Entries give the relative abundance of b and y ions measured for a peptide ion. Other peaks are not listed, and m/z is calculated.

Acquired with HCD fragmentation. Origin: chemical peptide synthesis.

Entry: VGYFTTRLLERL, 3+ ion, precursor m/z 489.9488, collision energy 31
m/z 132.102 | intensity 6 | annotation y1
m/z 157.097 | intensity 6 | annotation b2
m/z 288.203 | intensity 2 | annotation y2
m/z 320.160 | intensity 2 | annotation b3
m/z 417.246 | intensity 1 | annotation y3
m/z 450.785 | intensity 2 | annotation y7^2+
m/z 501.309 | intensity 15 | annotation y8^2+
m/z 574.843 | intensity 27 | annotation y9^2+
m/z 643.414 | intensity 1 | annotation y5
m/z 656.375 | intensity 34 | annotation y10^2+
m/z 684.885 | intensity 100 | annotation y11^2+

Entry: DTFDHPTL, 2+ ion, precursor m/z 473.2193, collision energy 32
m/z 132.102 | intensity 62 | annotation y1
m/z 217.082 | intensity 42 | annotation b2
m/z 233.150 | intensity 21 | annotation y2
m/z 330.202 | intensity 100 | annotation y3
m/z 364.150 | intensity 3 | annotation b3
m/z 365.182 | intensity 3 | annotation y6^2+
m/z 415.706 | intensity 4 | annotation y7^2+
m/z 467.261 | intensity 23 | annotation y4
m/z 582.288 | intensity 45 | annotation y5
m/z 616.236 | intensity 8 | annotation b5
m/z 713.289 | intensity 3 | annotation b6
m/z 729.357 | intensity 81 | annotation y6
m/z 814.337 | intensity 3 | annotation b7

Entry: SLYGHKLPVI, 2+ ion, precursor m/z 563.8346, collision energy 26
m/z 132.102 | intensity 11 | annotation y1
m/z 201.123 | intensity 29 | annotation b2
m/z 231.170 | intensity 3 | annotation y2
m/z 328.223 | intensity 38 | annotation y3
m/z 353.734 | intensity 3 | annotation y6^2+
m/z 364.187 | intensity 8 | annotation b3
m/z 382.245 | intensity 7 | annotation y7^2+
m/z 421.208 | intensity 3 | annotation b4
m/z 441.307 | intensity 4 | annotation y4
m/z 448.753 | intensity 32 | annotation b8^2+
m/z 463.777 | intensity 56 | annotation y8^2+
m/z 498.287 | intensity 100 | annotation b9^2+
m/z 520.319 | intensity 4 | annotation y9^2+
m/z 558.267 | intensity 6 | annotation b5
m/z 569.402 | intensity 7 | annotation y5
m/z 686.362 | intensity 14 | annotation b6
m/z 706.461 | intensity 11 | annotation y6
m/z 763.482 | intensity 22 | annotation y7
m/z 799.446 | intensity 56 | annotation b7
m/z 926.546 | intensity 26 | annotation y8
m/z 995.567 | intensity 12 | annotation b9

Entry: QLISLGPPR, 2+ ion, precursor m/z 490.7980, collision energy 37
m/z 175.119 | intensity 10 | annotation y1
m/z 242.150 | intensity 16 | annotation b2
m/z 272.172 | intensity 4 | annotation y2
m/z 355.234 | intensity 5 | annotation b3
m/z 369.224 | intensity 16 | annotation y3
m/z 426.246 | intensity 74 | annotation y4
m/z 539.330 | intensity 29 | annotation y5
m/z 626.362 | intensity 100 | annotation y6
m/z 739.446 | intensity 88 | annotation y7
m/z 852.530 | intensity 8 | annotation y8

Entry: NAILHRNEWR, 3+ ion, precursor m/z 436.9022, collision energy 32
m/z 175.119 | intensity 20 | annotation y1
m/z 186.087 | intensity 15 | annotation b2
m/z 299.171 | intensity 7 | annotation b3
m/z 361.198 | intensity 37 | annotation y2
m/z 380.696 | intensity 11 | annotation y5^2+
m/z 449.226 | intensity 48 | annotation y6^2+
m/z 490.241 | intensity 2 | annotation y3
m/z 505.768 | intensity 100 | annotation y7^2+
m/z 562.310 | intensity 60 | annotation y8^2+
m/z 567.794 | intensity 14 | annotation b9^2+
m/z 597.828 | intensity 26 | annotation y9^2+
m/z 604.284 | intensity 8 | annotation y4
m/z 760.385 | intensity 1 | annotation y5

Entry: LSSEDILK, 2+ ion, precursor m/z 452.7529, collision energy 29
m/z 147.113 | intensity 6 | annotation y1
m/z 201.123 | intensity 23 | annotation b2
m/z 260.197 | intensity 14 | annotation y2
m/z 373.281 | intensity 7 | annotation y3
m/z 417.198 | intensity 4 | annotation b4
m/z 488.308 | intensity 9 | annotation y4
m/z 532.225 | intensity 9 | annotation b5
m/z 617.350 | intensity 6 | annotation y5
m/z 645.309 | intensity 3 | annotation b6
m/z 704.383 | intensity 71 | annotation y6
m/z 791.415 | intensity 100 | annotation y7

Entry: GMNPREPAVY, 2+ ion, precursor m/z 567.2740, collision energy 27
m/z 182.081 | intensity 79 | annotation y1
m/z 189.069 | intensity 10 | annotation b2
m/z 281.150 | intensity 22 | annotation y2
m/z 303.112 | intensity 6 | annotation b3
m/z 427.203 | intensity 8 | annotation b8^2+
m/z 449.239 | intensity 3 | annotation y4
m/z 473.243 | intensity 1 | annotation y8^2+
m/z 476.737 | intensity 12 | annotation b9^2+
m/z 556.266 | intensity 2 | annotation b5
m/z 685.309 | intensity 9 | annotation b6
m/z 734.383 | intensity 1 | annotation y6
m/z 782.361 | intensity 2 | annotation b7
m/z 831.436 | intensity 42 | annotation y7
m/z 853.398 | intensity 100 | annotation b8
m/z 945.479 | intensity 19 | annotation y8
m/z 952.467 | intensity 88 | annotation b9